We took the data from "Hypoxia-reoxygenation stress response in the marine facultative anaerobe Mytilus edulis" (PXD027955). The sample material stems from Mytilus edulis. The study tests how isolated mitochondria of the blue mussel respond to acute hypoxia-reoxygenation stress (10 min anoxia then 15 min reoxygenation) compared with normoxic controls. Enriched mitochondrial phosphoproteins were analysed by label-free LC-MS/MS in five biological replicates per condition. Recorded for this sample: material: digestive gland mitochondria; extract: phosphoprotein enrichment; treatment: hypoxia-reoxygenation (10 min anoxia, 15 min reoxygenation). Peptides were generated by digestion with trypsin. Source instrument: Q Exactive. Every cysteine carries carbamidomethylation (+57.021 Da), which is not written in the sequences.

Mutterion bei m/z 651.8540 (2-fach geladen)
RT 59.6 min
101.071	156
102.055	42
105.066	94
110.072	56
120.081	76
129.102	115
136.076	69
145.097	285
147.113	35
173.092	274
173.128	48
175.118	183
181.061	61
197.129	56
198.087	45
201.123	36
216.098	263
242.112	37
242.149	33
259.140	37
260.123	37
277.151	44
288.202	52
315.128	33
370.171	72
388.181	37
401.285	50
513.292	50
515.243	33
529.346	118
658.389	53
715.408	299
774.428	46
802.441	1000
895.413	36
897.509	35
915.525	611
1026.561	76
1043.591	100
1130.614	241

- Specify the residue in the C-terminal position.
  Residue: arginine (R).

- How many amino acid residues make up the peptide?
  Its length is 12 residues.

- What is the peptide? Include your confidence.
  TASQLSGEQLIR
ID confidence: almost certain
Alternative assignments: none

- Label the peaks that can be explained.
  101.071 Imm-Q | 102.055 Imm-E | 145.097 a2 | 173.092 b2 | 173.128 LS-CO internal | 175.118 y1 | 198.087 SQ-H2O internal | 201.123 LS internal | 216.098 SQ internal | 242.112 b3-H2O | 242.149 QL internal | 260.123 b3 | 288.202 y2 | 315.128 GEQ internal | 370.171 b4-H2O | 388.181 b4 | 401.285 y3 | 513.292 y9-H2O 2+ | 529.346 y4 | 658.389 y5 | 715.408 y6 | 802.441 y7 | 897.509 y8-H2O | 915.525 y8 | 1026.561 y9-NH3 | 1043.591 y9 | 1130.614 y10

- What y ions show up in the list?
  y1, y2, y3, y4, y5, y6, y7, y8, y9 and y10.